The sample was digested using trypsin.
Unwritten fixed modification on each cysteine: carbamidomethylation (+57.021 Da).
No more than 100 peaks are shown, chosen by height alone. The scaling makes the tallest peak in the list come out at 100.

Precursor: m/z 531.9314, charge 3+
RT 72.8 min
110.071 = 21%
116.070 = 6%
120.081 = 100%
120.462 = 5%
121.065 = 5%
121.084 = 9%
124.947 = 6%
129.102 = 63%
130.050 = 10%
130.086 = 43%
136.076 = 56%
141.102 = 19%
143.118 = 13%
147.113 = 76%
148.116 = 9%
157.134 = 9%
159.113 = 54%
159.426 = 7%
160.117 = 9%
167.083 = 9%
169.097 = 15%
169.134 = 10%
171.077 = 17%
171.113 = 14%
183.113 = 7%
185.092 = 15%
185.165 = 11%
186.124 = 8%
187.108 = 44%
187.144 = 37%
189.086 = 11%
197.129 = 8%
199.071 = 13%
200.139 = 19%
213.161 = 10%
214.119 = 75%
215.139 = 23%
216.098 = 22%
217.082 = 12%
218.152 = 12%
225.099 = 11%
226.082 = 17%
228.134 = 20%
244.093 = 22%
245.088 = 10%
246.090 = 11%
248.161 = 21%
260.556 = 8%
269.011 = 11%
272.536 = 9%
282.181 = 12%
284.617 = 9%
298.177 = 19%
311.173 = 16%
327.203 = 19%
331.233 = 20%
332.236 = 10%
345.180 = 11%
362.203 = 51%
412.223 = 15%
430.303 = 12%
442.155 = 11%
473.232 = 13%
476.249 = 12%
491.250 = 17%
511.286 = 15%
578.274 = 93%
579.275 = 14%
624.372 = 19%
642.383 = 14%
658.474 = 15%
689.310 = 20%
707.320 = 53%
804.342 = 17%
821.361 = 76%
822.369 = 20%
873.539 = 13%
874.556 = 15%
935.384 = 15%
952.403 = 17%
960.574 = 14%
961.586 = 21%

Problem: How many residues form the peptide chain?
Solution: It contains 14 residues.

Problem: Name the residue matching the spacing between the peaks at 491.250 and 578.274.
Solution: A difference of 87.024 is observed; it matches serine (S), residue mass 87.032.

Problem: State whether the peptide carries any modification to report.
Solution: Negative.

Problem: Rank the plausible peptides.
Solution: VNITTLMNESENTK (confidence 0.99)

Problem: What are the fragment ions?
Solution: y5 = 578.274 | y1 = 147.113 | y7 = 821.361 | b2 = 214.119 | y1-H2O = 129.102 | y6 = 707.320 | y3 = 362.203 | y1-NH3 = 130.086 | internal IT-CO = 187.144 | internal IT = 215.139 | internal NT = 216.098 | internal NE = 244.093 | y2 = 248.161 | y6-H2O = 689.310 | internal NI = 228.134 | y7 isotope = 822.369 | internal NI-CO = 200.139 | b3 = 327.203 | b6-H2O = 624.372 | internal NE-H2O = 226.082 | y4 = 491.250 | y7-NH3 = 804.342 | y8 = 952.403 | y8-NH3 = 935.384 | b5-H2O = 511.286 | y5 isotope = 579.275 | b6 = 642.383 | internal ES-H2O = 199.071 | y4-H2O = 473.232 | internal ES = 217.082 | y3-NH3 = 345.180 | internal ES-CO = 189.086 | internal MN = 246.090 | y1 isotope = 148.116 | internal IT-H2O = 197.129 | a2 = 186.124 | y2-NH3++ = 116.070

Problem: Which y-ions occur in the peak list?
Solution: y1, y2, y3, y4, y5, y6, y7 and y8.

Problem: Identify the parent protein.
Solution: Sensor histidine kinase CheAY (cheAY, O25153, Helicobacter pylori), residues 656 to 669.

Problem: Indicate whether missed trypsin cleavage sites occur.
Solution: No site was missed.

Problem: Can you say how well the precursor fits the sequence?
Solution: The m/z should be 531.9311 in theory, so the error is +0.5 ppm.